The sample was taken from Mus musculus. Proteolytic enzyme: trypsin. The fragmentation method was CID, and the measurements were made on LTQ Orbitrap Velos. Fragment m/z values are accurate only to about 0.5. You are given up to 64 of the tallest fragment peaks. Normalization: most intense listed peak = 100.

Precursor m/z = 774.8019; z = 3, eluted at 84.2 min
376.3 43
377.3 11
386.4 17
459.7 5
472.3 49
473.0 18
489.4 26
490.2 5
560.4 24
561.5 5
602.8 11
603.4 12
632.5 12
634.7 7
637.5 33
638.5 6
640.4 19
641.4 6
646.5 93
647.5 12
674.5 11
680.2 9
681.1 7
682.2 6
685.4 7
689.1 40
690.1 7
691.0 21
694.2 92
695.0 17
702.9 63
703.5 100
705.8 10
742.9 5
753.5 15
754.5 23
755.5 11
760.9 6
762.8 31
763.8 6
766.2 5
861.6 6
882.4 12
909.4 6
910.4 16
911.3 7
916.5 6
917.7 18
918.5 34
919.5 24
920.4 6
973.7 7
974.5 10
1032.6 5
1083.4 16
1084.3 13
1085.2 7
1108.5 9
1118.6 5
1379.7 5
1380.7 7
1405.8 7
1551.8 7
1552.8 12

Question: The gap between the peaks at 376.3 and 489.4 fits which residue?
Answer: The interval measures 113.1 and matches leucine or isoleucine (L/I), residue mass 113.1.

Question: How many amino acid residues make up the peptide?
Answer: It contains 14 residues.

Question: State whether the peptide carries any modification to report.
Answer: Yes, report a TMT 6/10/11-plex tag on the N-terminus, a TMT 6/10/11-plex tag on K2 and a TMT 6/10/11-plex tag on K14.

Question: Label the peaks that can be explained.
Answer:
376.3  y1
377.3  y1+i
386.4  y5²⁺
459.7  y6²⁺
472.3  b4²⁺
489.4  y2
490.2  y2+i
560.4  y3
561.5  y3+i
602.8  b6²⁺
637.5  b7-H2O²⁺
646.5  b7²⁺
674.5  y4
694.2  b8-H2O²⁺
702.9  b8²⁺
753.5  y5-H2O
754.5  y5-NH3
755.5  y5-NH3+i
882.4  b11²⁺
917.7  b12²⁺
918.5  y6
919.5  y6+i
974.5  b13²⁺
1118.6  y8
1379.7  y10
1551.8  b9

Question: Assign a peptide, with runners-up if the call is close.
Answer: (tmt)-IK(tmt)QDFNSLFPNAIK(tmt)
Certainty: very high, 99%

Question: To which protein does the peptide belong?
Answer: Resistin (Retn, Q99P87), residues 36 to 49.

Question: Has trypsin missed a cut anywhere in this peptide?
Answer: It contains 1, located after K2.